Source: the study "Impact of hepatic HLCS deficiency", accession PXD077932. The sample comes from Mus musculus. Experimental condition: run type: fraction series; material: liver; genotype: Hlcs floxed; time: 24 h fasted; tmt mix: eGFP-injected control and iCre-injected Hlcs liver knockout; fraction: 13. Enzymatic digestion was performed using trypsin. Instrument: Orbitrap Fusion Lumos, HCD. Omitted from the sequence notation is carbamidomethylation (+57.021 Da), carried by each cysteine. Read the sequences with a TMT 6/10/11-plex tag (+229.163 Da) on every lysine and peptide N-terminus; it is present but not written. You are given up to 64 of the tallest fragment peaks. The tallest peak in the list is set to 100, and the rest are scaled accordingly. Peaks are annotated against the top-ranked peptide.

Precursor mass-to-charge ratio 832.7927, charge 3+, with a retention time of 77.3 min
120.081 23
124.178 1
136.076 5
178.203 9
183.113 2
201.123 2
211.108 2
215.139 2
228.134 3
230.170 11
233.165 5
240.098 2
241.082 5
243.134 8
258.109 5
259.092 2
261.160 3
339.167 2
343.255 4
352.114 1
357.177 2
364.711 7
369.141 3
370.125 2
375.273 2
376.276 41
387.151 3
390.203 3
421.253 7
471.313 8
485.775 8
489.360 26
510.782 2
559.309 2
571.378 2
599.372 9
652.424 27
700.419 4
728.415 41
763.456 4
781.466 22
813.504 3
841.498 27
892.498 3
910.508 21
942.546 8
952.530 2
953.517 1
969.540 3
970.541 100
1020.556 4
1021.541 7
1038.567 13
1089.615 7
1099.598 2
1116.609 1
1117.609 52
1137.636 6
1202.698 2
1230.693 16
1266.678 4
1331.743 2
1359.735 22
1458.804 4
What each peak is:
b6 970.54
b7 1117.61
y1 376.28
b4 728.42
b5 841.50
y3 652.42
y2 489.36
Imm-F 120.08
b9 1359.74
y4 781.47
y5 910.51
b8 1230.69
y6 1038.57
whole tag 230.17
b3 599.37
int. EL 243.13
b2 471.31
a6 942.55
y6-NH3 1021.54
a7 1089.62
y7 1137.64
int. QE 258.11
int. FL-CO 233.17
int. EE-H2O 241.08
Imm-Y 136.08
b10 1458.80
y6-H2O 1020.56
b1 343.26
y4-H2O 763.46
a4 700.42
y8 1266.68
int. VQ 228.13
y5-H2O 892.50
int. FL 261.16
a5 813.50
int. LEF 390.20
int. QEE 387.15
int. QEE-H2O 369.14
b7-H2O 1099.60
a8 1202.70
int. QE-H2O 240.10
a9 1331.74
int. EE 259.09
int. EVQ 357.18
y6-H2O^2 510.78
int. EL-CO 215.14
b6-H2O 952.53
a3 571.38
int. EVQ-H2O 339.17
b6-NH3 953.52
Interpretation: LQQELEFLEVQEEYIK
Reliability: 0.99
Formula: C109[13C]8H184N22[15N]2O35
Explained intensity: 92%
Bond coverage: 15 of 15
Taxon: Mus musculus